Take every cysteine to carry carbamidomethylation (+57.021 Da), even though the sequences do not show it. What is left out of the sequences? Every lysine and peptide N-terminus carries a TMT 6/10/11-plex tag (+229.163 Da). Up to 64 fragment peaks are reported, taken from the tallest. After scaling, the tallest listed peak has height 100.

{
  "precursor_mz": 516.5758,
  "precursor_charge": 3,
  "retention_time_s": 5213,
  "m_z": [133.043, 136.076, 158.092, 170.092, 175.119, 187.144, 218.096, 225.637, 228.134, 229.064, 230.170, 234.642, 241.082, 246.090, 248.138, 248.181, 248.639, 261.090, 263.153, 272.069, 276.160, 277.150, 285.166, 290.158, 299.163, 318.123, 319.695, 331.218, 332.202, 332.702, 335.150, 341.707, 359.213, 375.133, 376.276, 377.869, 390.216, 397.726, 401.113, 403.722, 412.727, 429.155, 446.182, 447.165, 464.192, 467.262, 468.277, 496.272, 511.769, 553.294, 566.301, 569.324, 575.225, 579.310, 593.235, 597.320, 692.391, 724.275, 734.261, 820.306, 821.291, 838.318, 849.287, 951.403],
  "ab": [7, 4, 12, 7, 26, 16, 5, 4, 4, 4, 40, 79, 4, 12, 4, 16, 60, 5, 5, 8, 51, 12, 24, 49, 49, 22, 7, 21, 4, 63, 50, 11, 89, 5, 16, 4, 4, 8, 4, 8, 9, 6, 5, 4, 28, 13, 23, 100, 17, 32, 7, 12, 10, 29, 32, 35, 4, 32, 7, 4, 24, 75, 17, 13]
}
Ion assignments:
- C(cam) immonium, 133.043
- y1-NH3, 158.092
- y1, 175.119
- internal NM-CO, 218.096
- internal IN, 228.134
- intact tag, 230.170
- internal NM, 246.090
- b2^2+, 248.639
- internal ME, 261.090
- b3-H2O^2+, 290.158
- b3^2+, 299.163
- y2-NH3, 318.123
- a1, 331.218
- y2, 335.150
- b1, 359.213
- internal NME, 375.133
- b5-H2O^2+, 403.722
- b5^2+, 412.727
- y3-H2O, 446.182
- y3-NH3, 447.165
- y3, 464.192
- a2, 468.277
- b2, 496.272
- a3, 569.324
- y4-H2O, 575.225
- b3-H2O, 579.310
- y4, 593.235
- b3, 597.320
- b4-H2O, 692.391
- y5, 724.275
- y6-H2O, 820.306
- y6-NH3, 821.291
- y6, 838.318
- y7, 951.403
Best match: EHTINMEECR
Conf.: 99%
Alternatives: none
Modifications: only the fixed ones | Elemental formula: C59[13C]4H103N18[15N]O22S2 | Theoretical neutral mass: 1546.7071 Da | Intensity explained: 66% | Cleavages seen: 9 of 9 | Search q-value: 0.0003 | Species: Homo sapiens

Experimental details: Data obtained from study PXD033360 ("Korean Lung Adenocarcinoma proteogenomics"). Species sampled: Homo sapiens. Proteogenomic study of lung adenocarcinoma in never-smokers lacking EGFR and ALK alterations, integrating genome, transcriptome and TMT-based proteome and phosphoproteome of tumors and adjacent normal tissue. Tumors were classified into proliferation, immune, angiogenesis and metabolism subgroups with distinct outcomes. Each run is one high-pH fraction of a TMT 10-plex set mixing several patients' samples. Cleavage enzyme: trypsin. Spectra from Q Exactive, fragmentation method HCD.